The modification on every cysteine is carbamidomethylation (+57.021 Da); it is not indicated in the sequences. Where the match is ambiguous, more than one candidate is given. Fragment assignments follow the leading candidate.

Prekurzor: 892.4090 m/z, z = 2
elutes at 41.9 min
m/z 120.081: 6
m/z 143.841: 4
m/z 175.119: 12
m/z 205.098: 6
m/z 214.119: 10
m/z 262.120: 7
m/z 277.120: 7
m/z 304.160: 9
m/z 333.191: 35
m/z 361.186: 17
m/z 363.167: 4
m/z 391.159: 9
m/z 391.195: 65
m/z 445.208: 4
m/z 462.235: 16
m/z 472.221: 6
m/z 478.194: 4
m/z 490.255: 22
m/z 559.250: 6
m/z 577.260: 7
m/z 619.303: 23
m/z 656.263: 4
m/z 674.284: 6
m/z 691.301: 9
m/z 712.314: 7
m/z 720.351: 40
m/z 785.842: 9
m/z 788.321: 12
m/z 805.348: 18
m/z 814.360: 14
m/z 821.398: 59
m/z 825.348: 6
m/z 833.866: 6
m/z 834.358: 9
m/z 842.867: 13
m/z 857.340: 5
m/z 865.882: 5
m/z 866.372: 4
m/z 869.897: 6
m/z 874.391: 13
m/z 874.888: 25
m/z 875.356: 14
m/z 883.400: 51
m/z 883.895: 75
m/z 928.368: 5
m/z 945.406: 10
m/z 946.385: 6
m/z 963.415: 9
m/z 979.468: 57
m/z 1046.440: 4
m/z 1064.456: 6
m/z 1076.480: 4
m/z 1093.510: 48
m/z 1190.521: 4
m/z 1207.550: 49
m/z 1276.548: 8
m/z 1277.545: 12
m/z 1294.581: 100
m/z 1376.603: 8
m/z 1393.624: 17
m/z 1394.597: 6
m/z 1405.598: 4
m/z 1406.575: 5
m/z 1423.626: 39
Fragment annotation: y1 at 175.119, y2 at 304.160, y3 at 391.195, y4 at 490.255, y5 at 619.303, y6 at 720.351, y7 at 821.398, y9 at 979.468, y10 at 1093.510, y11 at 1207.550, y12 at 1294.581, y13 at 1423.626, y13^2 at 712.314, y14^2 at 785.842, y15^2 at 814.360, y16^2 at 842.867, b3 at 214.119, b4 at 361.186, b6 at 577.260, b7 at 691.301, b8 at 805.348, b10 at 963.415, b11 at 1064.456, b14 at 1393.624, y10-NH3 at 1076.480, y11-NH3 at 1190.521, y13-H2O at 1405.598, y16-H2O^2 at 833.866, y16-NH3^2 at 834.358, b5-H2O at 472.221, b6-H2O at 559.250, b7-NH3 at 674.284, b8-NH3 at 788.321, b9-NH3 at 875.356, b10-H2O at 945.406, b10-NH3 at 946.385, b11-H2O at 1046.440, b13-H2O at 1276.548, b13-NH3 at 1277.545, b14-NH3 at 1376.603, a4 at 333.191, p-H2O^2 at 883.400, p-NH3^2 at 883.895, internal-GF at 205.098, internal-GGF at 262.120, internal-FE at 277.120, internal-GGFE at 391.159, internal-FESN at 478.194, immonium F at 120.081
ID: VGGFESNNSATTEVSER
Match confidence: 0.99
Modified residues: none
Precursor mass error: +0.8 ppm
Cleavages seen: 15 of 16
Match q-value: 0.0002

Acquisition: This sample is of Schizosaccharomyces pombe origin. Sample details: strain: h- cwf28-TAP::KanMX4; genotype: Cwf28 C-terminally TAP-tagged; material: tandem affinity purification eluate from cells; treatment: bait: Cwf28-TAP; medium: YE + 5S, 32 °C; extract: tandem affinity purification, tryptic digest. Digestion enzyme: trypsin. For these measurements the instrument was LTQ Orbitrap Elite and fragmentation was done by HCD.